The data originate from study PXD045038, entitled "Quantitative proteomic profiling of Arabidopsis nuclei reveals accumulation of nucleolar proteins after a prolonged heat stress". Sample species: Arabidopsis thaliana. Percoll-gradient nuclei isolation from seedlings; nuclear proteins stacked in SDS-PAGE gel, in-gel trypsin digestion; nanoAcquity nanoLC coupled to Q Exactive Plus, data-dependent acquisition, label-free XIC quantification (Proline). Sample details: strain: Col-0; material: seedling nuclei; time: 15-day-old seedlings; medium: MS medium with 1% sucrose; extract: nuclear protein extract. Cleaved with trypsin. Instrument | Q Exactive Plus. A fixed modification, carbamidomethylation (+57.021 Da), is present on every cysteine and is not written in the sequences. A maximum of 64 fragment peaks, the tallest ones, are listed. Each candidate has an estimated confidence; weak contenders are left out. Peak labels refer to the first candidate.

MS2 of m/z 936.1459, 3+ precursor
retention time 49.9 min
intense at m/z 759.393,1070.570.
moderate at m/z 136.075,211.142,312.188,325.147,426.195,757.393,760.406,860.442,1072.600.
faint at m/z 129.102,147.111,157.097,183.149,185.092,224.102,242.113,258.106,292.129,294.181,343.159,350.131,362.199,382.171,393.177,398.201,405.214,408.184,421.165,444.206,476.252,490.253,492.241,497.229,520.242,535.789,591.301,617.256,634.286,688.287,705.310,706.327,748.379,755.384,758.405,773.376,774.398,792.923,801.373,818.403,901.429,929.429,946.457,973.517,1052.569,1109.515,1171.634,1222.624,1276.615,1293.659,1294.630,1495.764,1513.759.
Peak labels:
129.102 y1-H2O
136.075 Imm-Y
147.111 y1
157.097 int(PS-CO)
183.149 int(PL-CO)
185.092 int(PS)
211.142 int(PL)
224.102 int(PSG-H2O)
242.113 int(PSG)
258.106 b3
292.129 int(GAY)
294.181 int(TPL-H2O)
312.188 int(TPL)
343.159 int(PSGT)
350.131 int(GEY)
362.199 y3
398.201 int(PATQ)
421.165 b4
444.206 int(PSGTT)
490.253 y4
492.241 a5
520.242 b5
535.789 y10^2
591.301 y5
617.256 b6-NH3
634.286 b6
688.287 b7-NH3
705.310 b7
748.379 y15-H2O^2
757.393 y15^2
759.393 y7
792.923 y16^2
801.373 b8-NH3
818.403 b8
860.442 y8
929.429 b10-NH3
946.457 b10
973.517 y9
1052.569 y10-H2O
1070.570 y10
1109.515 b11
1171.634 y11
1222.624 b12
1276.615 b13-NH3
1293.659 b13
1495.764 y15-H2O
1513.759 y15
Top candidate: AGEYVNAIGAYLAPSGTTPLTPATQSQK
Match probability: 99%
Modifications: none
Monoisotopic mass: 2805.4185 Da
Error: -0.9 ppm
Intensity explained: 77%
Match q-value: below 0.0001
Neutral mass: 2805.416 Da
Stretches of unproven order: A1-E3, G9-A10, P14-T17, P22-A23, S26-Q27